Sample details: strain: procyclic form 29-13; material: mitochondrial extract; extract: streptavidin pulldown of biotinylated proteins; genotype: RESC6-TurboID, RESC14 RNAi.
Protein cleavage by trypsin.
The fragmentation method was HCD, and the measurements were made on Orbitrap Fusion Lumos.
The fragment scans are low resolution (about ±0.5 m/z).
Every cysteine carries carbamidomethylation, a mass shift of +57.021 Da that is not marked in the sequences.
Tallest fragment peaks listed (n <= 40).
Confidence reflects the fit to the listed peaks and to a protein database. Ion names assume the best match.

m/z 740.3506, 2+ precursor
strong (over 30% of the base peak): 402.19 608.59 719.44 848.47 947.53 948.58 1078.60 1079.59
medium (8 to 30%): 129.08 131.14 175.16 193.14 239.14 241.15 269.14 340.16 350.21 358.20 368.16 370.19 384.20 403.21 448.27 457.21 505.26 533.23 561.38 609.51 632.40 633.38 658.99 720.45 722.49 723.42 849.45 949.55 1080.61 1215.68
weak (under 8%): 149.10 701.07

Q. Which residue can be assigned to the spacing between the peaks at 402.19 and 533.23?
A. The spacing comes out at 131.04. That corresponds to methionine (M), residue mass 131.04.

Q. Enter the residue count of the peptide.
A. Length: 13 residues.

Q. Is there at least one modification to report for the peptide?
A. The answer is no.

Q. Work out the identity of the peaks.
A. y1 = 175.16 | b3-18 = 384.20 | b3 = 402.19 | b3 iso1 = 403.21 | y4 = 448.27 | a4 = 505.26 | b4 = 533.23 | y5 = 561.38 | y11^2 = 608.59 | y6 or b5 = 632.40 | y12^2 = 658.99 | y7 = 719.44 | y7 iso1 = 720.45 | y8 = 848.47 | y8 iso1 = 849.45 | y9 = 947.53 | y9 iso1 = 948.58 | y10 = 1078.60 | y10 iso1 = 1079.59 | y11 = 1215.68

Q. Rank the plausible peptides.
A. YTHMVESALGSER
Probability correct: 0.99
Lower-ranked matches: nothing close

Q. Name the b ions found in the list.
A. b3 and b4.